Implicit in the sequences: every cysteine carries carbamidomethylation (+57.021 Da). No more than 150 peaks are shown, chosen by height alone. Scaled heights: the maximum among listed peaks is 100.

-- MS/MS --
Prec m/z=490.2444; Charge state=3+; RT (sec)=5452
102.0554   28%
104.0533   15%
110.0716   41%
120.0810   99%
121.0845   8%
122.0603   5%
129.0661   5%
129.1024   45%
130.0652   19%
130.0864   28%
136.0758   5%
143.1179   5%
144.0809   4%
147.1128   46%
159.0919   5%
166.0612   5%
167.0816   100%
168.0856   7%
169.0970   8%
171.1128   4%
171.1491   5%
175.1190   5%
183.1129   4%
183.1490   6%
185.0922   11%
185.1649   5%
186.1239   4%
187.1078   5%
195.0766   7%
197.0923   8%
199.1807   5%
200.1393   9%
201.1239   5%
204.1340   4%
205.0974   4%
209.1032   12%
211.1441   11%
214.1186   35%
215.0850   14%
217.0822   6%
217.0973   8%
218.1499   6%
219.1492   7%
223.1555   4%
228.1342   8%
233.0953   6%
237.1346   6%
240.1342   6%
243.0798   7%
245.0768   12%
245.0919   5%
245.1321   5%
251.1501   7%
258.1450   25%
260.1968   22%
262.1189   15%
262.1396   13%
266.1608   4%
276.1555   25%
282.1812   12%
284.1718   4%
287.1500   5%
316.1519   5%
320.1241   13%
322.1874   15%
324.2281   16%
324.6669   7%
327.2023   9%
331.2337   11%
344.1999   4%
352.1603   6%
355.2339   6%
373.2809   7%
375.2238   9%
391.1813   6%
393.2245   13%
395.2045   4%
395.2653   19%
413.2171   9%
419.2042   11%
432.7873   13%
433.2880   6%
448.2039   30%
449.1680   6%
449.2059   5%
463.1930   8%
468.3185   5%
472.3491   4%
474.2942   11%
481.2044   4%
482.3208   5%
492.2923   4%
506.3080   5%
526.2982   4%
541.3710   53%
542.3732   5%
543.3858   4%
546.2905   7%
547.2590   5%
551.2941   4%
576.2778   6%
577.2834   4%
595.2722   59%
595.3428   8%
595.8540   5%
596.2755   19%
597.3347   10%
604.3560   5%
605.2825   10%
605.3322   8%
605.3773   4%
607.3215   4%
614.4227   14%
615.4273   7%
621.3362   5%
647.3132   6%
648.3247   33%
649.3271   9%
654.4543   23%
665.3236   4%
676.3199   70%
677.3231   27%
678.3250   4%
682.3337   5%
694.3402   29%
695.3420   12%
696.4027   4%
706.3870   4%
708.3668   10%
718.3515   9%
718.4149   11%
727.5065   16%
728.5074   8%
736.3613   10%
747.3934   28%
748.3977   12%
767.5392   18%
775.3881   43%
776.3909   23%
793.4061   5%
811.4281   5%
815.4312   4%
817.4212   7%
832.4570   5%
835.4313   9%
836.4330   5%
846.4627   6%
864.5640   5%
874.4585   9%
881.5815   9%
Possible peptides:
  FRDWAVVFGDEK (almost certain)
Modifications: none
Formula: C69H97N17O19
Explained intensity: 42%
Bond coverage: 9 of 11
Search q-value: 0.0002
From protein: B30.2/SPRY domain-containing protein (spryd4, A0A8C4IJ17)
Protein positions: 88-99
Organism: Dicentrarchus labrax
Ion assignments:
102.06: Imm-E
120.08: Imm-F
121.08: Imm-F iso1
129.10: y1-H2O
130.09: y1-NH3
144.08: b2-NH3(2+)
147.11: y1
159.09: Imm-W
258.15: y2-H2O
276.16: y2
287.15: b2-NH3
320.12: internal FGD
391.18: y3
419.20: b3
448.20: y4
449.17: internal FGDE
449.21: y4 iso1
595.27: y5
596.28: y5 iso1
605.28: b4
648.32: a5
649.33: a5 iso1
676.32: b5
677.32: b5 iso1
678.33: b5 iso2
694.34: y6
695.34: y6 iso1
747.39: a6
748.40: a6 iso1
775.39: b6
776.39: b6 iso1
793.41: y7
846.46: a7
874.46: b7

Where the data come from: The origin of the sample is Dicentrarchus labrax. Experimental condition: material: liver; time: 85 days of feeding. Cleavage enzyme: trypsin. Mass spectrometer: Q Exactive.